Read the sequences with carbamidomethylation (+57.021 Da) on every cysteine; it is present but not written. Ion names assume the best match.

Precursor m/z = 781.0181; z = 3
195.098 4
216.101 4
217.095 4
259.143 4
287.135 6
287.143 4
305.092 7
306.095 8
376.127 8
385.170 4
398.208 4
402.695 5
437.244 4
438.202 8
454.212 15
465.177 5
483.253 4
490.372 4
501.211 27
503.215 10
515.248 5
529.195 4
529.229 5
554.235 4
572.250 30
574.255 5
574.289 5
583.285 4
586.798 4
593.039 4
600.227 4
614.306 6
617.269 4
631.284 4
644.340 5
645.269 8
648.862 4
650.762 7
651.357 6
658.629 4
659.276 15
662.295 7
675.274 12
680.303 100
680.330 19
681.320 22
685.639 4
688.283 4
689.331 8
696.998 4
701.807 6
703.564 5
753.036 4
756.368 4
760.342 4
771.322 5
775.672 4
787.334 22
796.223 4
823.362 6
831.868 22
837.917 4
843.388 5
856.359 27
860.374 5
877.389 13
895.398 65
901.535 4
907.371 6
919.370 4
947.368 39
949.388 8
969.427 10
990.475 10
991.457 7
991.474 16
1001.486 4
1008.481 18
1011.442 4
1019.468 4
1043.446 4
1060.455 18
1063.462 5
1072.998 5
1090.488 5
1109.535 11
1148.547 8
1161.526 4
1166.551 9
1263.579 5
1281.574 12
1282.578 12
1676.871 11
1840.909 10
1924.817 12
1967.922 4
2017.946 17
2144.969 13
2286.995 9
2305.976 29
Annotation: [(287.135, "int. ASQ"), (305.092, "b3"), (376.127, "int. SQC"), (454.212, "y3"), (483.253, "int. PVASQ"), (501.211, "b5"), (554.235, "b6-18"), (572.250, "b6"), (631.284, "a7"), (659.276, "b7"), (662.295, "y5-18"), (680.303, "y5"), (689.331, "y12-17^2"), (787.334, "b8"), (877.389, "y7-18"), (895.398, "y7"), (919.370, "a9"), (947.368, "b9"), (990.475, "y8-18"), (991.457, "y8-17"), (1008.481, "y8"), (1060.455, "b10"), (1109.535, "y9"), (1148.547, "y10-18"), (1166.551, "y10"), (1263.579, "y11-18"), (1281.574, "y11"), (1282.578, "y11 M+1")]
Call: CGSPVASQCIDGTLNTPECFK
Conf.: 99%
Other possibilities: none found
Error: +6.0 ppm
Matched intensity: 49%
Bond coverage: 13 of 20

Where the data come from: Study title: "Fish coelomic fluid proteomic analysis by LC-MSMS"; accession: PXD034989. Cleavage enzyme: trypsin. Acquisition instrument: timsTOF Pro.